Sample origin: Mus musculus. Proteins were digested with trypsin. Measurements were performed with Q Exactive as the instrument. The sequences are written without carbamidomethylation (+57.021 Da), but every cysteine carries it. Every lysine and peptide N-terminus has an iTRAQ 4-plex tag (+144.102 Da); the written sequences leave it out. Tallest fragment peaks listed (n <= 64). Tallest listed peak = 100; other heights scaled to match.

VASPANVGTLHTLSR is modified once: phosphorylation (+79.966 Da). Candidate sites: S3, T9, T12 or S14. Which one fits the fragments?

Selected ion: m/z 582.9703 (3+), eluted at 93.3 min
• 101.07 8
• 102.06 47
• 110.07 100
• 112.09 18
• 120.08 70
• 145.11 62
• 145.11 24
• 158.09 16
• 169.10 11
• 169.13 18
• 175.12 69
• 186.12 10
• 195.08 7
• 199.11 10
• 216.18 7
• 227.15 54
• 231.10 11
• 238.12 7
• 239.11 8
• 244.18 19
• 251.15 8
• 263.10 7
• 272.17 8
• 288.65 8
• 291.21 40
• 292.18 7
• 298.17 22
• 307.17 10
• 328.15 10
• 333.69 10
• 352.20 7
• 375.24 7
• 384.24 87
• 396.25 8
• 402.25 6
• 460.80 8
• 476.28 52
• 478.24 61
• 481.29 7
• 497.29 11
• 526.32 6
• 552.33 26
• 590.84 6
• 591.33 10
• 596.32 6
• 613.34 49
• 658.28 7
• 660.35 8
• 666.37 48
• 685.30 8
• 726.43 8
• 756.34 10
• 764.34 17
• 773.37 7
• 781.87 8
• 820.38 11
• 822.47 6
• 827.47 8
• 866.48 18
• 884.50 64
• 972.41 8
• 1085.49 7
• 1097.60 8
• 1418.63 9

The residue carrying it is S3: VAS(ph)PANVGTLHTLSR. Ion evidence (b6 at 764.34, y8 at 884.50 and y10 at 1097.60) fits S3, not T9. Placement on S3 fits y4 at 476.28, y5 at 613.34 and y8 at 884.50; placement on T12 does not. y4 at 476.28, y5 at 613.34 and y8 at 884.50 can be matched with the modification on S3, but not with it on S14.

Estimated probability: 0.99
Ions assigned: 175.12 y1 | 375.24 y3 | 476.28 y4 | 613.34 y5 | 307.17 y5(2+) | 726.43 y6 | 827.47 y7 | 884.50 y8 | 1097.60 y10 | 244.18 b1 | 764.34 b6 | 158.09 y1-NH3 | 596.32 y5-NH3 | 298.17 y5-H2O(2+) | 866.48 y8-H2O | 384.24 b3-H3PO4 | 481.29 b4-H3PO4 | 552.33 b5-H3PO4 | 666.37 b6-H3PO4 | 822.47 b8-H3PO4 | 216.18 a1 | 169.10 PA internal | 239.11 HT internal | 251.15 LH internal | 352.20 TLH internal | 110.07 H immonium | 112.09 R-NH3 immonium | 145.11 whole tag